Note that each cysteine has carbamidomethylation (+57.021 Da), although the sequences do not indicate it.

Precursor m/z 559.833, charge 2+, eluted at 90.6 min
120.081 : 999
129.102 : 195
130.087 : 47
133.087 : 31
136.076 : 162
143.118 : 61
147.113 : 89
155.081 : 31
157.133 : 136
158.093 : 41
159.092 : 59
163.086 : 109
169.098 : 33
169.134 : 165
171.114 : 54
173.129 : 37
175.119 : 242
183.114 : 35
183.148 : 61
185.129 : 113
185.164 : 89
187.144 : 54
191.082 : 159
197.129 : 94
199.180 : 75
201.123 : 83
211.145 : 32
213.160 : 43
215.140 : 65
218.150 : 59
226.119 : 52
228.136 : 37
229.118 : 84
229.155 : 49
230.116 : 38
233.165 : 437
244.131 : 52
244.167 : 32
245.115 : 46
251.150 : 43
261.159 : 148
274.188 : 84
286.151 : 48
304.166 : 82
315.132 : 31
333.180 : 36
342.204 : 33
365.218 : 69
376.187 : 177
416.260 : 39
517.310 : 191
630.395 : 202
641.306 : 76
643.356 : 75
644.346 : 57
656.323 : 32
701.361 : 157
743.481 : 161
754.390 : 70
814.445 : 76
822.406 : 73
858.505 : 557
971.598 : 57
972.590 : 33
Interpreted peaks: 175.119 (y1 +R), 416.260 (y3 +LQ), 517.310 (y4 +T), 630.395 (y5 +L), 743.481 (y6 +L), 858.505 (y7 +D), 971.598 (y8 +L), 261.159 (b2 +FL), 376.187 (b3 +D), 158.093 (y1-17), 286.151 (y2-17), 233.165 (a2), 187.144 (internal-LT-28), 197.129 (internal-LT-18), 201.123 (internal-LD-28), 215.140 (internal-LT), 229.118 (internal-LD), 342.204 (internal-LDL), 120.081 (imm F)
Leading candidate: FLDLLTLQR (prob. 99%)
PTMs: none; Chemical formula: C52H87N13O14; Backbone bonds with an ion: 7 of 8; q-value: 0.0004; Residues whose order the peaks leave open: L7-Q8

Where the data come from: Sample source (organism): Sporothrix sp. Proteins were subjected to digestion with trypsin. Fragmentation: HCD; instrument: Orbitrap Exploris 480.